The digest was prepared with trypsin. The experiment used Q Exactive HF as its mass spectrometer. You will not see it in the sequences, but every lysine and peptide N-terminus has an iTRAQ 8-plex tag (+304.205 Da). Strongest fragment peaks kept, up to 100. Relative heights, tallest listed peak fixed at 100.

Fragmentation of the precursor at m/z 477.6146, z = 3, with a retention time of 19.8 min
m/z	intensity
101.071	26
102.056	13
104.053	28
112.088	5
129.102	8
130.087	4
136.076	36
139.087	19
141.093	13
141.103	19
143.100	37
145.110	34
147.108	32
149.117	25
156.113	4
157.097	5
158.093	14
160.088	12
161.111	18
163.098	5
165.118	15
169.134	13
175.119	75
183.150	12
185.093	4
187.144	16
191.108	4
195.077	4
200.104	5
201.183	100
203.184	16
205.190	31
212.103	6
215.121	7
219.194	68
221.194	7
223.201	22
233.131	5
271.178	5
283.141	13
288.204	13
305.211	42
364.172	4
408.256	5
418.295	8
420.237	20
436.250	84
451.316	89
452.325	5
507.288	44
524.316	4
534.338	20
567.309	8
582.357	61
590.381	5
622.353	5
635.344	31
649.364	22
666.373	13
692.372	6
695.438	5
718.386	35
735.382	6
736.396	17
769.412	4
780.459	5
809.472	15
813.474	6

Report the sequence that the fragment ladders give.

Precursor at m/z 477.6146 and 3+, hence neutral mass 1429.822 Da.

Here is the y series, read from the C-terminus and starting from water plus a proton (19.018):
y1 451.316: +432.298 = K(+304.21)
y2 582.357: +131.041 = M
y3 695.438: +113.081 = L/I
Last y -> MH+ (whole peptide): 735.39 = an open gap

b-ion ladder, read starting at the N-terminus, from a single proton (1.007):
b1 436.250: +435.243 = M with the terminal +304.21
b2 507.288: +71.038 = A
b3 635.344: +128.056 = Q
b4 736.396: +101.052 = T
What is left from the last b ion to MH+ less water: 676.42 = an open gap

MAQTIMK is the matched peptide, and its calculated mass is 1429.825 Da. Note that the steps do not separate L from I.

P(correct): 0.99
Fragment annotation: 101.071 [imm Q] | 104.053 [imm M] | 305.211 [whole tag] | 408.256 [a1] | 436.250 [b1] | 451.316 [y1] | 507.288 [b2] | 582.357 [y2] | 635.344 [b3] | 695.438 [y3] | 718.386 [b4-H2O] | 736.396 [b4]